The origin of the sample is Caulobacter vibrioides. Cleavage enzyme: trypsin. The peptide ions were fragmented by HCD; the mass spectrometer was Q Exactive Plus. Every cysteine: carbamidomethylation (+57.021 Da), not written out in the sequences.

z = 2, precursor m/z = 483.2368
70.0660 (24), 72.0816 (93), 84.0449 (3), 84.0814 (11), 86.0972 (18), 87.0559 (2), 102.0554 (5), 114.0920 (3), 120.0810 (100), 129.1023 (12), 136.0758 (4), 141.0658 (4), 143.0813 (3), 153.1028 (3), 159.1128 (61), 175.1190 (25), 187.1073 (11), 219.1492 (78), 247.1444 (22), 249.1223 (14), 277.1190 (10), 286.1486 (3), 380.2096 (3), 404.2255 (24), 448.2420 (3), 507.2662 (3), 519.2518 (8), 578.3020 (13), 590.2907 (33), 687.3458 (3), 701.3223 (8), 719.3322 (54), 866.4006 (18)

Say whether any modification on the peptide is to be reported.
The answer is no.

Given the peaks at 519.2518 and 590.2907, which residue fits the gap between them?
The gap comes to 71.0389. The residue that fits is alanine (A), residue mass 71.0371.

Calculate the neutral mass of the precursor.
964.459 Da [(m/z − 1.00728) × 2].

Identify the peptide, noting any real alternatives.
VFEADTQR - very strong

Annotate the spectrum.
* 120.0810 = immonium F
* 72.0816 = immonium V
* 219.1492 = a2+
* 719.3322 = y6+
* 590.2907 = y5+
* 175.1190 = y1+
* 404.2255 = y3+
* 247.1444 = b2+
* 866.4006 = y7+
* 249.1223 = internal-FE-CO
* 277.1190 = internal-FE
* 701.3223 = y6-H2O+
* 519.2518 = y4+
* 102.0554 = immonium E
* 286.1486 = y2-NH3+
* 84.0449 = immonium E-H2O

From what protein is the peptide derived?
Soluble lytic murein transglycosylase SdpA (sdpA, A0A0H3C7P1), residues 184 to 191.